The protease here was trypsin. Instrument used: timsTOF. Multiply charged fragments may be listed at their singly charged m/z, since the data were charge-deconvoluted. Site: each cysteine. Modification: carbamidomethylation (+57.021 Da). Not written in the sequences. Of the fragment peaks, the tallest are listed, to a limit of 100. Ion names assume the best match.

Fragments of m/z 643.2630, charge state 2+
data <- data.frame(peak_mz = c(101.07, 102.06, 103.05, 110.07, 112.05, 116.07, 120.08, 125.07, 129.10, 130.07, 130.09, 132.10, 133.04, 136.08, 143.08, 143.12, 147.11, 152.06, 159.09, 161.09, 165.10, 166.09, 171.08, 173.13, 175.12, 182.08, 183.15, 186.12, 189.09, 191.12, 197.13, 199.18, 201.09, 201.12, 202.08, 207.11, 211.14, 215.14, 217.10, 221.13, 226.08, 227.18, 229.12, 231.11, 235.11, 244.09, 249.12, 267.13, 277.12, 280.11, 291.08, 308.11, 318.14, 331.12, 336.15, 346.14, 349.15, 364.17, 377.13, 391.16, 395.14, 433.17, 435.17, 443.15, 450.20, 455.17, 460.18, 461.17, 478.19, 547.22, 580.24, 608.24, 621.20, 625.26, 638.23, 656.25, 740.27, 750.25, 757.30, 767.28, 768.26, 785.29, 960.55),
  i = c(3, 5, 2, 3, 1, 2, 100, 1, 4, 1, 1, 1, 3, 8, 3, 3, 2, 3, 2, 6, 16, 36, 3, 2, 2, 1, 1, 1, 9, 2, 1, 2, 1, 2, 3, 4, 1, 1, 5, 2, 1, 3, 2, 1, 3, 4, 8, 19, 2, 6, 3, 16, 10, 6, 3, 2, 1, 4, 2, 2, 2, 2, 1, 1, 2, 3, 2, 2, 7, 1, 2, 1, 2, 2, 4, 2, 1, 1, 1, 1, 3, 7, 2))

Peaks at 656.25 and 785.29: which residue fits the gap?
The residue matching the gap of 129.04 is glutamate (E), residue mass 129.04.

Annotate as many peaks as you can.
y1 (166.09); y2 (267.13); b2 (308.11); b3 (455.17); b5 (656.25); b6 (785.29); y2-H2O (249.12); y3-H2O (336.15); b6-H2O (767.28); b6-NH3 (768.26); a2 (280.11); a6 (757.30); int. ST-CO (161.09); int. ST-H2O (171.08); int. ST (189.09); int. SN (202.08); int. FS-CO (207.11); int. FS-H2O (217.10); int. NE-H2O (226.08); int. FS (235.11); int. NE (244.09); int. EF (277.12); int. SNE (331.12); int. FSN (349.15); int. CFS-H2O (377.13); int. NEF (391.16); int. CFS (395.14); int. FSNE (478.19); imm. E (102.06); imm. F (120.08); imm. C(cam) (133.04)

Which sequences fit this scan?
FCFSNEFSTF
Probability: 99%
Runners-up: nothing close

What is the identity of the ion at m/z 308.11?
The peak at m/z 308.11 is the ion b2, which here means the first 2 residues (FC), charge 1+.